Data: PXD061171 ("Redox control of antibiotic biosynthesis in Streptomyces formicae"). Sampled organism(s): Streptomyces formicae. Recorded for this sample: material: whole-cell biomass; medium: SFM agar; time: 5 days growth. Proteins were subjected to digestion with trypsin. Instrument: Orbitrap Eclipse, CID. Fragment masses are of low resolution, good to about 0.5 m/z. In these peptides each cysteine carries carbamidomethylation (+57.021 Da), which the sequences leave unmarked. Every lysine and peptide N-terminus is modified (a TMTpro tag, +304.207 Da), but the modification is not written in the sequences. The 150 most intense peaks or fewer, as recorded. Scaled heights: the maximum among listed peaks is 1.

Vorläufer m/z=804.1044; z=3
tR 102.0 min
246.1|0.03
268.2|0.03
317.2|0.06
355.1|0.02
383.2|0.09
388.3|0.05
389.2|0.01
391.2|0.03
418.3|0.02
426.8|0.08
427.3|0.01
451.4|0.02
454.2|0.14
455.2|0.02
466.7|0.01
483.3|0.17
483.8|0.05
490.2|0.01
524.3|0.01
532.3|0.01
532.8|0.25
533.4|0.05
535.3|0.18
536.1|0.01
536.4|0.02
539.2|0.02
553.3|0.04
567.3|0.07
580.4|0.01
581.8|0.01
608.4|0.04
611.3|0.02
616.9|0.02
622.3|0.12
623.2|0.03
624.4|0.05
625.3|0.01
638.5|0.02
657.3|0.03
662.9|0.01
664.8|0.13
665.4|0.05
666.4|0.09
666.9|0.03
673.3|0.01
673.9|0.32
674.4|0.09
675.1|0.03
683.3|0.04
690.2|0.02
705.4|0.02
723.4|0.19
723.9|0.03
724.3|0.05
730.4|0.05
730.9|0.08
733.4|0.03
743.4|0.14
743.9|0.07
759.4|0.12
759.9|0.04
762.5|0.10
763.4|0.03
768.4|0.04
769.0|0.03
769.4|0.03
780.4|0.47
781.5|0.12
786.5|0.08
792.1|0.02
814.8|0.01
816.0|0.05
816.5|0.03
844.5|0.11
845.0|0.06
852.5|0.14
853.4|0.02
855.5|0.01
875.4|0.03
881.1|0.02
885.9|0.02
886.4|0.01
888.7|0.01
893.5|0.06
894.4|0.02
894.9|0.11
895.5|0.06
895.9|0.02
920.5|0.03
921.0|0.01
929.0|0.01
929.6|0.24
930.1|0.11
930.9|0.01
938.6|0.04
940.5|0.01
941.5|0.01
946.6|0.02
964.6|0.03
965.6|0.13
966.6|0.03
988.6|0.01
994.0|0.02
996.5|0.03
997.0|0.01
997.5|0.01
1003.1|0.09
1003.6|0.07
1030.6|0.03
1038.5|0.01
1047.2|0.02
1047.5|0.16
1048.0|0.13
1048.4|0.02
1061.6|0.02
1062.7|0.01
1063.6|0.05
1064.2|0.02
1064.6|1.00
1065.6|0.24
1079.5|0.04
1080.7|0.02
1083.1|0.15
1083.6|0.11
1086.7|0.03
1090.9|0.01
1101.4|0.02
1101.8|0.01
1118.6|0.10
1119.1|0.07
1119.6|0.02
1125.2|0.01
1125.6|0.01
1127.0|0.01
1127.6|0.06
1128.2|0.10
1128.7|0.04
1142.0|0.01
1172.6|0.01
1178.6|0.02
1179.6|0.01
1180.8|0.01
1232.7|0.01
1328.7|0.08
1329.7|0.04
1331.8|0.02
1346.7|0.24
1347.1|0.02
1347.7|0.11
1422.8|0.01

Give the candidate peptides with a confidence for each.
TM(ox)LDALVPAVDALGTSFAAAR
How sure: 0.98

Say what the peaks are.
246.1 [y2 +AR]; 317.2 [y3 +A]; 388.3 [y4 +A]; 535.3 [y5 +F]; 622.3 [y6 +S]; 723.4 [y7 +T]; 780.4 [y8 +G]; 893.5 [y9 +L]; 964.6 [y10 +A]; 1079.5 [y11 +D]; 1346.7 [y14 +PAV]; 673.9 [y14^2+]; 553.3 [b2 +TM(ox)]; 666.4 [b3 +L]; 852.5 [b5 +DA]; 965.6 [b6 +L]; 1064.6 [b7 +V]; 532.8 [b7^2+]; 759.4 [b12^2+]; 844.5 [b14^2+ +LG]; 894.9 [b15^2+ +T]; 938.6 [b16^2+ +S]; 1047.5 [b18^2+ +FA]; 1083.1 [b19^2+ +A]; 1118.6 [b20^2+ +A]; 705.4 [y7-H2O]; 762.5 [y8-H2O]; 1328.7 [y14-H2O]; 929.6 [y19^2+ or b16-H2O^2+]; 1003.1 [y20^2+ or b17-H2O^2+]; 389.2 [y4 isotope]; 623.2 [y6 isotope]; 853.4 [b5 isotope]; 894.4 [y9 isotope]; 966.6 [b6 isotope]; 1065.6 [b7 isotope]; 1080.7 [y11 isotope]

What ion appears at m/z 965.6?
That's b6 at m/z 965.6, in other words the first 6 residues (TMLDAL), charge 1+.

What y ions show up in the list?
y2, y3, y4, y5, y6, y7, y8, y9, y10, y11 and y14.

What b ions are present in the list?
b2, b3, b5, b6, b7, b12, b14, b15, b16, b18, b19 and b20.

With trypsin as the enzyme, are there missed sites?
Missed cleavages: none.